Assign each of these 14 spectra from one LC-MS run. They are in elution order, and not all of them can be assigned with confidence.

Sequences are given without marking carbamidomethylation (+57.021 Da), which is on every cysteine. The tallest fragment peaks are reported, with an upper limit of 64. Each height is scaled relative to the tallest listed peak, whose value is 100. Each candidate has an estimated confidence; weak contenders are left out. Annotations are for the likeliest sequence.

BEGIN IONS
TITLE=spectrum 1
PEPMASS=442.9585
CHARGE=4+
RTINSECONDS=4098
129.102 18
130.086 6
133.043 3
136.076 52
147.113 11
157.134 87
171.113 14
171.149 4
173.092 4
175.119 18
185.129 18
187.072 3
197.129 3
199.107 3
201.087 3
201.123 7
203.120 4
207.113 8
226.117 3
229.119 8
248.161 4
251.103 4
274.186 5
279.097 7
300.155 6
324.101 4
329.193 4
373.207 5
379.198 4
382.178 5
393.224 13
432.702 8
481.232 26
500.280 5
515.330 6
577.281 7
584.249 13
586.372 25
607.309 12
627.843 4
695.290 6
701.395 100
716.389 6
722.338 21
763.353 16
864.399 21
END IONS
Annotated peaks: 175.119 (y1 +R) | 577.281 (y4 +CNK) | 763.353 (y6 +GE) | 382.178 (y6^2) | 864.399 (y7 +T) | 432.702 (y7^2) | 481.232 (y8^2 +P) | 695.290 (b5) | 226.117 (b2-H2O) | 379.198 (a3) | 133.043 (immonium C(cam)) | 136.076 (immonium Y)
Peptide matches:
  DKYCQLPTGECNKR (prob. 90%)
Elemental formula: C72H117N23O25S2 | Backbone bonds with an ion: 6 of 13 | Order not fixed by the main ion series: D1-Q5, G9-E10, C11-K13

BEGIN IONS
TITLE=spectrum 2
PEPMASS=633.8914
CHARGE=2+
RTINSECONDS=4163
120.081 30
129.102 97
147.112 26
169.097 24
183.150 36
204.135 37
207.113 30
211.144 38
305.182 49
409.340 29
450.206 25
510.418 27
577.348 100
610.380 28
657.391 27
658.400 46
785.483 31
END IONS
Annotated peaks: 147.112 (y1 +K) | 204.135 (y2 +G) | 305.182 (y3 +T) | 657.391 (y7) | 785.483 (y8 +K) | 577.348 (y12^2) | 211.144 (b2 +LP) | 129.102 (y1-H2O) | 183.150 (a2) | 169.097 (internal PA)
Peptide matches:
  LPATVKPGVVTGK (prob. 99%)
Elemental formula: C58H103N15O16 | Backbone bonds with an ion: 7 of 12 | Order not fixed by the main ion series: A3-V5, P7-V10

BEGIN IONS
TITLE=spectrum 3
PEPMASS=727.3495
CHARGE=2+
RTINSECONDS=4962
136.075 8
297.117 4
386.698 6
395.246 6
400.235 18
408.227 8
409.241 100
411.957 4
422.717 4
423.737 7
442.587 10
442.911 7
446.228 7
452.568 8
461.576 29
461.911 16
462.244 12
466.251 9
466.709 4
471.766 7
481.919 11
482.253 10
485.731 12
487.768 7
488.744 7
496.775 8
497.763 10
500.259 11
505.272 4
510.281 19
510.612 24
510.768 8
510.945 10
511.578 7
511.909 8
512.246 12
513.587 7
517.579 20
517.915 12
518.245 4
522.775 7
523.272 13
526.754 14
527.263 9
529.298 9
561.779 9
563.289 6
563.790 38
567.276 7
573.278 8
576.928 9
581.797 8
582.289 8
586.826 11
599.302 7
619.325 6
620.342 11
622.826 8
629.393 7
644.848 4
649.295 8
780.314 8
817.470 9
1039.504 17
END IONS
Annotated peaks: 567.276 (y4) | 1039.504 (y8) | 512.246 (b5) | 561.779 (y9-H2O^2) | 297.117 (b3-NH3) | 136.075 (immonium Y)
Peptide matches:
  QANTPEFVEYQK (prob. 90%)
Elemental formula: C65H96N16O22 | Backbone bonds with an ion: 3 of 11 | Order not fixed by the main ion series: Q1-T4, E6-V8, E9-K12

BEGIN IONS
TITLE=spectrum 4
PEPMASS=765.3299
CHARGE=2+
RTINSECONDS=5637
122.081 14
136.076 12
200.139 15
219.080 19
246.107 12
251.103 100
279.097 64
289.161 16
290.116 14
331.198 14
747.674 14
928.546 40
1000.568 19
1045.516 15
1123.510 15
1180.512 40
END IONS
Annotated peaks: 289.161 (y2 +NR) | 1123.510 (y10) | 1180.512 (y11 +G) | 279.097 (b2 +DY) | 251.103 (a2) | 136.076 (immonium Y)
Peptide matches:
  DYAGGADSFDEINR (prob. 90%)
Elemental formula: C64H92N18O26 | Backbone bonds with an ion: 4 of 13 | Order not fixed by the main ion series: D1-Y2, G5-I12, N13-R14

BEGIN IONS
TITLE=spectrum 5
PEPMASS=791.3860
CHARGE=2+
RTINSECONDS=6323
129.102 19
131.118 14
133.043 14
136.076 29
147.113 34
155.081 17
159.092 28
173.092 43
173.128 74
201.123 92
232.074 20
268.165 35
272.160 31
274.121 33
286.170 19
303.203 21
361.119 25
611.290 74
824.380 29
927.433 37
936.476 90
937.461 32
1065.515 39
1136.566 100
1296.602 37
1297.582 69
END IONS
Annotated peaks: 147.113 (y1 +K) | 936.476 (y8) | 1065.515 (y9 +E) | 1136.566 (y10 +A) | 1296.602 (y11 +C) | 173.092 (b2 +AT) | 129.102 (y1-H2O) | 155.081 (b2-H2O) | 268.165 (b3-H2O) | 232.074 (internal CA) | 274.121 (internal LC) | 361.119 (internal CAE) | 133.043 (immonium C(cam)) | 136.076 (immonium Y)
Peptide matches:
  ATLCAEYNNLDAVK (prob. 90%)
Elemental formula: C67H108N18O24S | Backbone bonds with an ion: 6 of 13 | Order not fixed by the main ion series: A1-T2, Y7-V13

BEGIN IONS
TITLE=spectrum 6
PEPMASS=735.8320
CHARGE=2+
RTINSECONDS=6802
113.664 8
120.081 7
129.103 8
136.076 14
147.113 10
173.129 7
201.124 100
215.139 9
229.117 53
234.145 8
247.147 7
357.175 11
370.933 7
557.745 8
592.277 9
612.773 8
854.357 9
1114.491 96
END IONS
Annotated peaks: 147.113 (y1 +K) | 592.277 (y5) | 854.357 (y7 +FD) | 1114.491 (y9 +PY) | 557.745 (y9^2) | 229.117 (b2 +DL) | 357.175 (b3 +Q) | 129.103 (y1-H2O) | 612.773 (y10-H2O^2) | 201.124 (a2) | 120.081 (immonium F) | 136.076 (immonium Y)
Peptide matches:
  DLQPYFDECGVK (prob. 90%)
Elemental formula: C65H95N15O22S | Backbone bonds with an ion: 5 of 11 | Order not fixed by the main ion series: D1-L2, P4-Y5, F6-D7, E8-V11

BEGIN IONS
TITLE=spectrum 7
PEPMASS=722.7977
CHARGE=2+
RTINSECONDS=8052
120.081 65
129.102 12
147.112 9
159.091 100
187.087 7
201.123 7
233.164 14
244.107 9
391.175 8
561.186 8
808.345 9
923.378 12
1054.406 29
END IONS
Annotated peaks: 147.112 (y1 +K) | 808.345 (y7) | 923.378 (y8 +D) | 1054.406 (y9 +M) | 391.175 (b3 +FGW) | 129.102 (y1-H2O) | 187.087 (b2-H2O) | 244.107 (internal GW) | 120.081 (immonium F) | 159.091 (immonium W)
Peptide matches:
  FGWMDGDLCESK (prob. 90%)
Elemental formula: C62H89N15O21S2 | Backbone bonds with an ion: 4 of 11 | Order not fixed by the main ion series: F1-W3, G6-S11

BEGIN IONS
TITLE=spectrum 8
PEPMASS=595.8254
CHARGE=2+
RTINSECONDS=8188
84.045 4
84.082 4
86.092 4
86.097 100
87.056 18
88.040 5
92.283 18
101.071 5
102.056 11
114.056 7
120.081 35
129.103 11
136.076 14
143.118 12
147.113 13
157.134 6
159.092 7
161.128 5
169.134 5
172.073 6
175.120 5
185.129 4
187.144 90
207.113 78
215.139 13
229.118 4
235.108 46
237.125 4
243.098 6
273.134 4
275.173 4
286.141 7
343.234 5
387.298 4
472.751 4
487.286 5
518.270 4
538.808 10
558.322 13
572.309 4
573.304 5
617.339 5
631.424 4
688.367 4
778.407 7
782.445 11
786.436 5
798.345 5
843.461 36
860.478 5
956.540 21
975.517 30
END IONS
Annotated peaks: 147.113 (y1 +K) | 343.234 (y3 +PV) | 487.286 (y5 +SG) | 558.322 (y6 +A) | 786.436 (y8 +DI) | 843.461 (y9 +G) | 956.540 (y10 +L) | 235.108 (b2 +SF) | 129.103 (y1-H2O) | 207.113 (a2) | 157.134 (internal IA-CO) | 185.129 (internal IA) | 229.118 (internal DI) | 286.141 (internal LGD) | 84.082 (immonium K-NH3) | 86.097 (immonium L/I) | 88.040 (immonium D) | 120.081 (immonium F)
Peptide matches:
  SFLGDIASGPVK (prob. 99%)
Elemental formula: C54H87N13O17 | Backbone bonds with an ion: 7 of 11 | Order not fixed by the main ion series: S1-F2, D5-I6, S8-G9, P10-V11

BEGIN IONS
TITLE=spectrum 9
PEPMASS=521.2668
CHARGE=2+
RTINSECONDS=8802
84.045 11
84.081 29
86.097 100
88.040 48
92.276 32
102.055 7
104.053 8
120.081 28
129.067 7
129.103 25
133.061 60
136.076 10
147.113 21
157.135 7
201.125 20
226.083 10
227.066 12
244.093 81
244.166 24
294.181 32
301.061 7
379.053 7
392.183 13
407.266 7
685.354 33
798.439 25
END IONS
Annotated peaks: 147.113 (y1 +K) | 294.181 (y2 +F) | 407.266 (y3 +I) | 685.354 (y5 +YD) | 798.439 (y6 +I) | 244.093 (b2 +DQ) | 129.103 (y1-H2O) | 226.083 (b2-H2O) | 227.066 (b2-NH3) | 88.040 (a1) | 392.183 (internal IYD) | 84.045 (immonium Q-NH3) | 84.081 (immonium K-NH3) | 86.097 (immonium L/I) | 120.081 (immonium F) | 136.076 (immonium Y)
Peptide matches:
  DQIYDIFK (prob. 99%)
Elemental formula: C49H72N10O15 | Backbone bonds with an ion: 5 of 7 | Order not fixed by the main ion series: D1-Q2, Y4-D5

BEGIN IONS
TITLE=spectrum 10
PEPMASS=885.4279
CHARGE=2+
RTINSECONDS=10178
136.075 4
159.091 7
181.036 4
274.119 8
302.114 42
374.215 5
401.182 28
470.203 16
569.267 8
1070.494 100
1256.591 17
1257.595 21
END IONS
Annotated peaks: 374.215 (y3 +AQR) | 1070.494 (y9) | 1256.591 (y11 +SV) | 302.114 (b2 +DW) | 401.182 (b3 +V) | 274.119 (a2) | 136.075 (immonium Y) | 159.091 (immonium W) | 1257.595 (y11 M+1)
Peptide matches:
  DWVISVPGYYTDAQR (prob. 90%)
Elemental formula: C81H116N20O25 | Backbone bonds with an ion: 5 of 14 | Order not fixed by the main ion series: D1-W2, S5-V6, P7-D12, A13-R15

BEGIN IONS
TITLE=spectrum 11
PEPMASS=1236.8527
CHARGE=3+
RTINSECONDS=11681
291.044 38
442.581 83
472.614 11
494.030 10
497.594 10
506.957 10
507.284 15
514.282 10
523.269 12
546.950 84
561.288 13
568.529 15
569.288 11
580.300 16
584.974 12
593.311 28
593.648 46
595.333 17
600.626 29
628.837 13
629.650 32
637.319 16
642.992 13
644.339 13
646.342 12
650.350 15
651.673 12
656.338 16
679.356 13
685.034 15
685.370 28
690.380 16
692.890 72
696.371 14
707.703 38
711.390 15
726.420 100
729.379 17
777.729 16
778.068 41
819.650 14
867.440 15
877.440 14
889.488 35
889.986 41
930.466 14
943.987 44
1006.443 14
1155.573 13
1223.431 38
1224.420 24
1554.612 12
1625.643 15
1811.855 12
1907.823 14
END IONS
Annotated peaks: 1006.443 (y7) | 1554.612 (y11) | 1625.643 (y12 +A) | 1223.431 (b10)
Peptide matches:
  GQEMCDHYMAPPSLANPALACMQEIQDECWR (prob. 60%)
  none of these (prob. 40%)

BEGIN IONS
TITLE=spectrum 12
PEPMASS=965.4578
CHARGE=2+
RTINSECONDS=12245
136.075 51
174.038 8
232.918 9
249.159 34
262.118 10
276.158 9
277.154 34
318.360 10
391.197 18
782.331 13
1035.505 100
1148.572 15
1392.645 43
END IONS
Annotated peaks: 276.158 (y2 +EK) | 1035.505 (y9) | 1148.572 (y10 +L) | 1392.645 (y12 +DE) | 277.154 (b2 +YL) | 391.197 (b3 +N) | 782.331 (b6 +FDE) | 249.159 (a2) | 262.118 (internal NF) | 136.075 (immonium Y)
Peptide matches:
  YLNFDELPEFVEASEK (prob. 90%)
Elemental formula: C89H128N18O30 | Backbone bonds with an ion: 6 of 15 | Order not fixed by the main ion series: Y1-L2, D5-E6, P8-S14, E15-K16

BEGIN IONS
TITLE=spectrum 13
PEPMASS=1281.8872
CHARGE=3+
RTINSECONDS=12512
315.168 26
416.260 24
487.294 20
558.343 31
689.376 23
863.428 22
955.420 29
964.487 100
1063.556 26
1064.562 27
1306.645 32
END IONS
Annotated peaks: 416.260 (y3 +QLR) | 487.294 (y4 +A) | 558.343 (y5 +A) | 689.376 (y6 +M) | 863.428 (y8 +SS) | 964.487 (y9 +T) | 1063.556 (y10 +V) | 1306.645 (y12 +NE) | 315.168 (b3 +SNL) | 955.420 (b8) | 1064.562 (y10 M+1)
Peptide matches:
  SNLYEYGQYNGVADASDCAEACVNEVTSSMAAQLR (prob. 90%)
Elemental formula: C158H243N45O61S3 | Backbone bonds with an ion: 10 of 34 | Order not fixed by the main ion series: S1-L3, Y4-Q8, Y9-V23, N24-E25, Q33-R35

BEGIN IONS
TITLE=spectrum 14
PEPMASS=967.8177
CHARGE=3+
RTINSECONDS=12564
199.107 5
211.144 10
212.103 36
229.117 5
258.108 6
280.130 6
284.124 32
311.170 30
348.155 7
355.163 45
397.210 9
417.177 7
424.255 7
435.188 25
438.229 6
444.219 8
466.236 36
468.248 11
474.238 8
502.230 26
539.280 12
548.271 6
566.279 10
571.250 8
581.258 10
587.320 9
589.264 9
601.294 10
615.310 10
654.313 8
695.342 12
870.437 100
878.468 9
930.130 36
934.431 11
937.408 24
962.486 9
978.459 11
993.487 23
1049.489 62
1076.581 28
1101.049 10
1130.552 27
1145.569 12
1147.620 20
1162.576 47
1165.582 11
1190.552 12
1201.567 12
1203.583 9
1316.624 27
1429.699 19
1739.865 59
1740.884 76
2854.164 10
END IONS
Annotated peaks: 466.236 (y4) | 581.258 (y5 +D) | 878.468 (y8 +ALL) | 993.487 (y9 +D) | 1130.552 (y10 +H) | 1201.567 (y11 +A) | 601.294 (y11^2) | 1316.624 (y12 +D) | 1429.699 (y13 +L) | 1739.865 (y16 +PNV) | 870.437 (y16^2) | 962.486 (y18^2 +AI) | 211.144 (b2 +IP) | 397.210 (b4 +GE) | 468.248 (b5 +A) | 615.310 (b6 +F) | 978.459 (b9 +SFE) | 1049.489 (b10 +A) | 1162.576 (b11 +I) | 348.155 (y3-NH3) | 587.320 (a6) | 212.103 (internal PN) | 229.117 (internal LD) | 258.108 (internal GEA) | 284.124 (internal PGE) | 311.170 (internal PNV) | 355.163 (internal PGEA) | 424.255 (internal IPNV) | 435.188 (internal EAFS) | 502.230 (internal PGEAF) | 539.280 (internal PNVLD) | 589.264 (internal PGEAFS)
Peptide matches:
  IPGEAFSFEAIPNVLDAHDALLDTSMK (prob. 99%)
Elemental formula: C130H201N31O42S | Backbone bonds with an ion: 15 of 26 | Order not fixed by the main ion series: I1-P2, G3-E4, S7-E9, P12-V14, A20-L22, T24-K27

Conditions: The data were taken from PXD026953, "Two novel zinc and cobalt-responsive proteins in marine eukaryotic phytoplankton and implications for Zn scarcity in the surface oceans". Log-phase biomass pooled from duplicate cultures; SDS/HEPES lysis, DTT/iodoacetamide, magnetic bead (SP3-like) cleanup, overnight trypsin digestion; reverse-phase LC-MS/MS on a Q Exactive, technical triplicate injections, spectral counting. Recorded for this sample: organism: Thalassiosira pseudonana; strain: CCMP1335; material: whole cells; treatment: zinc added (no cobalt); time: log phase; medium: EDTA-buffered trace metal seawater medium. Enzyme: trypsin. The experiment used Q Exactive as its mass spectrometer.